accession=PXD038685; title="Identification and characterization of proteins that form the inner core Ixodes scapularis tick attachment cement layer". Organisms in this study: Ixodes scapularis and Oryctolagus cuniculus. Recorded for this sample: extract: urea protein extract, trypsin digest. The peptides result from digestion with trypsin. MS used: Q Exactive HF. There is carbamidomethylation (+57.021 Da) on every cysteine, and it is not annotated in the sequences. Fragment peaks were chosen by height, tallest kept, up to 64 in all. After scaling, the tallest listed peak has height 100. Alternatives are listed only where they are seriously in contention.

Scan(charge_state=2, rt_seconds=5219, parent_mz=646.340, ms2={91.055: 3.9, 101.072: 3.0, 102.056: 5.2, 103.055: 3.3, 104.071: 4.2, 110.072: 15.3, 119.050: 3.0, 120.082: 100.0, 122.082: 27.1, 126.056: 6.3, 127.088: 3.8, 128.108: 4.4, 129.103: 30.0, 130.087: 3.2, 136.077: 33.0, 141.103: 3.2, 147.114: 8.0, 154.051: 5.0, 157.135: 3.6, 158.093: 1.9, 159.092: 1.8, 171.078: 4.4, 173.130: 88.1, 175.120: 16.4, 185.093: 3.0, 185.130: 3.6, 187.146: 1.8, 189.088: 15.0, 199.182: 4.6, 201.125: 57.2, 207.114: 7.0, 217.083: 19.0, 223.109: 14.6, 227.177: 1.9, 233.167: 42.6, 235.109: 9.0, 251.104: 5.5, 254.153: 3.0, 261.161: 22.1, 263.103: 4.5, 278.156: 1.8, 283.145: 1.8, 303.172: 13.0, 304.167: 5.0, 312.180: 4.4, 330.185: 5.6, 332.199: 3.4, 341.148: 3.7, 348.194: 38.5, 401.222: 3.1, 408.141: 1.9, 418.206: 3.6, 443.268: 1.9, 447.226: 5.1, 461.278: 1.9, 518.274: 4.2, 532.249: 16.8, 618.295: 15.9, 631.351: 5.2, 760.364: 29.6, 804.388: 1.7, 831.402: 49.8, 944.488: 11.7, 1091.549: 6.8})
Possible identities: {"SIFLADINNER": "99%"}
Calculated mass: 1290.6568 Da; Explained intensity: 63%; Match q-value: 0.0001
Annotated peaks:
  175.120 y1
  304.167 y2
  418.206 y3
  532.249 y4
  760.364 y6
  831.402 y7
  944.488 y8
  1091.549 y9
  201.125 b2
  348.194 b3
  461.278 b4
  158.093 y1-17
  330.185 b3-18
  443.268 b4-18
  173.130 a2
  157.135 int. LA-28
  185.130 int. LA
  233.167 int. IF-28
  261.161 int. IF
  332.199 int. FLA
  447.226 int. FLAD
  102.056 imm E
  120.082 imm F